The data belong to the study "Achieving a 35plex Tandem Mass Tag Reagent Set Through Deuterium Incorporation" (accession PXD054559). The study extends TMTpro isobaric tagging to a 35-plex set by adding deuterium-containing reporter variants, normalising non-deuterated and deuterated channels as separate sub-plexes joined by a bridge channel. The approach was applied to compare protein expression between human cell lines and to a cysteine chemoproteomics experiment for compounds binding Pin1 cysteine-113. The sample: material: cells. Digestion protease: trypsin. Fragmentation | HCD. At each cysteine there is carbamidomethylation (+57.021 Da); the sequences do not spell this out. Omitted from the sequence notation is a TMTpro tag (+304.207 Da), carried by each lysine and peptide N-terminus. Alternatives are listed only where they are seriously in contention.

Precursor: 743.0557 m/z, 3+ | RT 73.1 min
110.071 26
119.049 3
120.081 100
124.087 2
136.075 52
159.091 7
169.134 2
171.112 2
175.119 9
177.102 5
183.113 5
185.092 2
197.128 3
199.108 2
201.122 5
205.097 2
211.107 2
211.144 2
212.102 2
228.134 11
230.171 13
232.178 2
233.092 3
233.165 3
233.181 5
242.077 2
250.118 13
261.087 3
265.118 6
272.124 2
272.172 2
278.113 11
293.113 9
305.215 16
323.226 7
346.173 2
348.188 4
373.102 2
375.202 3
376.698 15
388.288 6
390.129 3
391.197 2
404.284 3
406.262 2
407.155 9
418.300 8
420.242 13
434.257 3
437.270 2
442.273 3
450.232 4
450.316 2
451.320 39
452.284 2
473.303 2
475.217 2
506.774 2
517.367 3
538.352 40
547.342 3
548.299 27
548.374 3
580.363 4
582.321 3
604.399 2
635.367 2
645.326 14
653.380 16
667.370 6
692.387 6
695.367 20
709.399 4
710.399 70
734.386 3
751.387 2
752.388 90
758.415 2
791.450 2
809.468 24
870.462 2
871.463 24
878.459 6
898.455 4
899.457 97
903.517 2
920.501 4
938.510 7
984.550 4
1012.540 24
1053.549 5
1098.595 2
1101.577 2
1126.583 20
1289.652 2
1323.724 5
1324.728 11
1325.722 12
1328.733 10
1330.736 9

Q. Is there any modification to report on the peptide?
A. No.

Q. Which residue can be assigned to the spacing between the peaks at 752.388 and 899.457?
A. Gap: 147.069 | Match: phenylalanine (F) | Residue mass: 147.068

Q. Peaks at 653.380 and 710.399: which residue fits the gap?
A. For a gap of 57.019, the match is glycine (G), with residue mass 57.021.

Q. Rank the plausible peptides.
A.
1. DQFGFINYEVGDSK: 0.99

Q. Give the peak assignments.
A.
451.320: y1
538.352: y2
653.380: y3
710.399: y4
809.468: y5
938.510: y6
1101.577: y7
420.242: b1
548.299: b2
695.367: b3
752.388: b4
899.457: b5
1012.540: b6
1126.583: b7
1289.652: b8
635.367: y3-H2O
692.387: y4-H2O
791.450: y5-H2O
920.501: y6-H2O
667.370: a3
871.463: a5
984.550: a6
1098.595: a7
177.102: internal FG-CO
205.097: internal FG
228.134: internal IN
250.118: internal NY-CO
265.118: internal YE-CO
272.124: internal VGD
278.113: internal NY
293.113: internal YE
375.202: internal FIN
391.197: internal INY
407.155: internal NYE
120.081: imm F
136.075: imm Y
305.215: tag ion